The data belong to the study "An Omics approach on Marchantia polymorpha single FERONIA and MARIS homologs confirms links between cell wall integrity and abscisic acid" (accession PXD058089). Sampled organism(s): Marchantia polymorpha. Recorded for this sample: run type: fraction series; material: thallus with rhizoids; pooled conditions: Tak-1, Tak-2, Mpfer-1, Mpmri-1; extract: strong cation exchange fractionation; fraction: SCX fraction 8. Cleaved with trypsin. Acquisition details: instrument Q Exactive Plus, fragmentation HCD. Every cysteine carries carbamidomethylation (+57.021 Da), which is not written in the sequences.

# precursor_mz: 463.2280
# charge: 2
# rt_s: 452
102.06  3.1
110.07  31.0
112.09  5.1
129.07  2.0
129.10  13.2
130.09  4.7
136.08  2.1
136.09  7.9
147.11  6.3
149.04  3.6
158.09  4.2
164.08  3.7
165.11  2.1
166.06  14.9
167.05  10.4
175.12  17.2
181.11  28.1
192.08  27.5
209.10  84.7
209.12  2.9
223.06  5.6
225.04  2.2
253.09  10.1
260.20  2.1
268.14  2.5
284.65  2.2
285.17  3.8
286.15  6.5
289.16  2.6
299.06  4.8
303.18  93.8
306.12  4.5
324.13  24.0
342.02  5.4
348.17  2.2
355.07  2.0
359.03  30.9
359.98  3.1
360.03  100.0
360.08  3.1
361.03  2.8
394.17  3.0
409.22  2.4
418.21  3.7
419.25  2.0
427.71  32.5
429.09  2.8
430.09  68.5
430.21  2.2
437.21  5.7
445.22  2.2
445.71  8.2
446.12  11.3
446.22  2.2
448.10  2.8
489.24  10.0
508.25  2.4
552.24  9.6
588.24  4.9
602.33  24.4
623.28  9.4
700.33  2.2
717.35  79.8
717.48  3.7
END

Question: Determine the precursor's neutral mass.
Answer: That works out to 924.441 Da: (m/z − 1.00728) × 2.

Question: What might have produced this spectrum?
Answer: AHDLADQR
Probability correct: 0.99

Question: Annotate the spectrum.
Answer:
| m/z | ion |
|---|---|
| 110.07 | immonium H |
| 112.09 | immonium R-NH3 |
| 158.09 | y1-NH3 |
| 175.12 | y1 |
| 181.11 | a2 |
| 209.10 | b2 |
| 253.09 | internal-HD |
| 285.17 | y2-H2O |
| 286.15 | y2-NH3 |
| 303.18 | y2 |
| 306.12 | b3-H2O |
| 324.13 | b3 |
| 409.22 | a4 |
| 418.21 | y3 |
| 427.71 | y7 2+ |
| 437.21 | b4 |
| 489.24 | y4 |
| 508.25 | b5 |
| 602.33 | y5 |
| 623.28 | b6 |
| 700.33 | y6-NH3 |
| 717.35 | y6 |